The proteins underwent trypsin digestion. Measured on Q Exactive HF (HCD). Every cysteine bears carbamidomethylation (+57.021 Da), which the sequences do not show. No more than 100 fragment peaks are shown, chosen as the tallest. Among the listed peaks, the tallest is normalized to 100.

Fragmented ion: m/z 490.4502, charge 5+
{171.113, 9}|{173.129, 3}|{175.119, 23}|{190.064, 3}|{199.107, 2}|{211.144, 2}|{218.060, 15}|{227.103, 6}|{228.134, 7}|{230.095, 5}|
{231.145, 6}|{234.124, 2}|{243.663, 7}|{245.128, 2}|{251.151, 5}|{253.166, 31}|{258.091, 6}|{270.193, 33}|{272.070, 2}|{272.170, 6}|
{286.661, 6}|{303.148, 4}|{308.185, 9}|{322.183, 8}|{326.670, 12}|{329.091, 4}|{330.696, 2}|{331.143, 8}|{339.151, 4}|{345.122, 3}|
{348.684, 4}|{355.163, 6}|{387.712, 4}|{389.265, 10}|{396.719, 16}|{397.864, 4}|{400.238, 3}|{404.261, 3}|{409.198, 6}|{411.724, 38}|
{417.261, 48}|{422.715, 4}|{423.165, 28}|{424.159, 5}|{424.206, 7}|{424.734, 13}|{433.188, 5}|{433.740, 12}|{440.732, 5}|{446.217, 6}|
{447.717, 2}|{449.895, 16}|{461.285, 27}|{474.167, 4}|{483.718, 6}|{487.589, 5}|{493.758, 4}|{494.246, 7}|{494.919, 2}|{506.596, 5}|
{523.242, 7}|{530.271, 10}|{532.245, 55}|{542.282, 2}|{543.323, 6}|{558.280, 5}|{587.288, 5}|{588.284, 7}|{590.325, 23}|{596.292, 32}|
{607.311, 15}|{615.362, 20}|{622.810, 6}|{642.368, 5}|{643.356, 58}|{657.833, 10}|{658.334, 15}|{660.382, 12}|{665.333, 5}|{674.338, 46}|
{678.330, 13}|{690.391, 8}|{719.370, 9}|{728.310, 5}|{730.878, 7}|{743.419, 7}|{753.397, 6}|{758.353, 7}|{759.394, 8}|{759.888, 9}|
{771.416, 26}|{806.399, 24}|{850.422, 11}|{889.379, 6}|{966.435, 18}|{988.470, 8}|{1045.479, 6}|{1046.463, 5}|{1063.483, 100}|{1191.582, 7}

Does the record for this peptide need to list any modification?
No modifications to list.

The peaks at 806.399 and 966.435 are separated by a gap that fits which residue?
The step is 160.036; cysteine (C) with carbamidomethylation has residue mass 160.031 and matches it.

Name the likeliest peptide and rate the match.
IRFPEQCGIGVKPCSEEGTKR - 0.99

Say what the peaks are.
1063.483 (y9), 643.356 (b5), 532.245 (y9++), 417.261 (b3), 674.338 (y12++), 270.193 (b2), 596.292 (y10++), 253.166 (b2-NH3), 461.285 (y4), 771.416 (b6), 806.399 (y7), 590.325 (y5), 175.119 (y1), 615.362 (a5), 966.435 (y8), 449.895 (y12+++), 218.060 (int CG), 389.265 (a3), 530.271 (int RFPE), 719.370 (y6), 171.113 (int GI), 988.470 (b8), 759.394 (y14++), 331.143 (int CGI), 322.183 (b5++), 523.242 (y9-H2O++), 1191.582 (y10), 730.878 (y13++), 228.134 (int GIG), 743.419 (a6), 355.163 (y9+++), 1045.479 (y9-H2O), 231.145 (y4++), 227.103 (int PE), 286.661 (y5-H2O++), 258.091 (int PC), 753.397 (b6-H2O), 483.718 (y8++), 665.333 (y12-H2O++), 587.288 (y10-H2O++), 230.095 (int PC-CO), 487.589 (y13+++), 1046.463 (y9-NH3), 506.596 (y14+++), 397.864 (y10+++), 474.167 (int PCSE), 345.122 (int PCS), 190.064 (int CG-CO), 400.238 (b3-NH3), 404.261 (y3), 199.107 (int PE-CO), 245.128 (int FP)

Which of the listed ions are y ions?
y1, y3, y4, y5, y6, y7, y8, y9, y10, y12, y13 and y14.